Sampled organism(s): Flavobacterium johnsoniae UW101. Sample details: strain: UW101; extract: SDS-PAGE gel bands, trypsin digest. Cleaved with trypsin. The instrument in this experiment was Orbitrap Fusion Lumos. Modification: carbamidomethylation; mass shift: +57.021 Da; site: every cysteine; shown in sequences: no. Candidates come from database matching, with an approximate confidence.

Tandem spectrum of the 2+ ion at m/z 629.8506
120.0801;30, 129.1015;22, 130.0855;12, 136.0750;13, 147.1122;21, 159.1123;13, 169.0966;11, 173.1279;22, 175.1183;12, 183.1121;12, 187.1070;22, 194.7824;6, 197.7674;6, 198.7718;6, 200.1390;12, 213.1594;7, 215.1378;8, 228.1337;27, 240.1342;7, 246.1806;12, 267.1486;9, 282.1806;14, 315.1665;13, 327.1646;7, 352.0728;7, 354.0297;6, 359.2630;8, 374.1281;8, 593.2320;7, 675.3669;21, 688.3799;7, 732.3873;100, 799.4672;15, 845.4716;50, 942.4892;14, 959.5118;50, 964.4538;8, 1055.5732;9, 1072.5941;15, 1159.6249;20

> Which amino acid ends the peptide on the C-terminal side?
That is lysine (K).

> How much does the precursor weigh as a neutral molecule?
The value is 1257.687 Da, the product of (m/z − 1.00728) and 2.

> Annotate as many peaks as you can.
129.1015 is y1-H2O | 130.0855 is y1-NH3 | 147.1122 is y1 | 159.1123 is a2 | 169.0966 is b2-H2O | 187.1070 is b2 | 200.1390 is int LN-CO | 213.1594 is int LV | 228.1337 is int LN | 246.1806 is y2 | 282.1806 is b3-H2O | 315.1665 is int SLN | 359.2630 is y3 | 374.1281 is int GSND | 675.3669 is y6 | 732.3873 is y7 | 845.4716 is y8 | 942.4892 is y9-NH3 | 959.5118 is y9 | 1055.5732 is y10-NH3 | 1072.5941 is y10 | 1159.6249 is y11

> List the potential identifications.
* VSLNLGSNDLVK - firm, 99%

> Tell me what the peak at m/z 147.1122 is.
At m/z 147.1122: y1, corresponding to the last residue (K), charge 1+.

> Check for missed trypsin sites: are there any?
Zero.